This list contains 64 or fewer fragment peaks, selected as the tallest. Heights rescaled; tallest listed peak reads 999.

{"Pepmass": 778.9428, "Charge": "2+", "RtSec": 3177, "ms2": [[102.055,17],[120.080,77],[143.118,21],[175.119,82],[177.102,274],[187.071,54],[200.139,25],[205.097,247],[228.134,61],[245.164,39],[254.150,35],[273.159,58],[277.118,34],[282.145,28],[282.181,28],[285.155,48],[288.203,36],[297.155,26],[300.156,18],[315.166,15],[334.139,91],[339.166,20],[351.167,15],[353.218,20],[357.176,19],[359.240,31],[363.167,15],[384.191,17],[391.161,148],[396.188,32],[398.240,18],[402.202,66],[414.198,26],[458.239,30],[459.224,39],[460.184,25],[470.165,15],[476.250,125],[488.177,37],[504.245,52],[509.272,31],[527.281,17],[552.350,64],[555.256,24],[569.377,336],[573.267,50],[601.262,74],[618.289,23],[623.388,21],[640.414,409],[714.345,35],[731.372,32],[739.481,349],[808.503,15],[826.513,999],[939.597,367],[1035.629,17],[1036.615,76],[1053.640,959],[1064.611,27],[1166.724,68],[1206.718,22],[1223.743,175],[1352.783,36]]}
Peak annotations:
175.119	y1
288.203	y2
359.240	y3
569.377	y5
640.414	y6
739.481	y7
826.513	y8
939.597	y9
1053.640	y10
1166.724	y11
1223.743	y12
1352.783	y13
205.097	b2
334.139	b3
391.161	b4
504.245	b5
618.289	b6
731.372	b7
552.350	y5-NH3
623.388	y6-NH3
808.503	y8-H2O
1035.629	y10-H2O
1036.615	y10-NH3
1206.718	y12-NH3
601.262	b6-NH3
714.345	b7-NH3
177.102	a2
363.167	a4
476.250	a5
187.071	int(EG)
200.139	int(IN-CO)
228.134	int(IN)
277.118	int(FE)
282.145	int(EGI-H2O)
282.181	int(APL)
285.155	int(GIN)
297.155	int(NLS-H2O)
300.156	int(EGI)
315.166	int(NLS)
353.218	int(APLA)
398.240	int(GINL)
414.198	int(EGIN)
102.055	immonium E
120.080	immonium F
Match: GFEGINLSVAPLALR - 99%
Calculated mass: 1555.8722 Da | Matched intensity: 90% | Residues the ladder does not order: G1-F2, P11-L12

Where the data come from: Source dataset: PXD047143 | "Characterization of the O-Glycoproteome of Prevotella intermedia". Taxonomy: Prevotella intermedia ATCC 25611 = DSM 20706. Sample conditions: strain: ATCC 25611. Digestion was done with trypsin. The instrument was Orbitrap Fusion Lumos.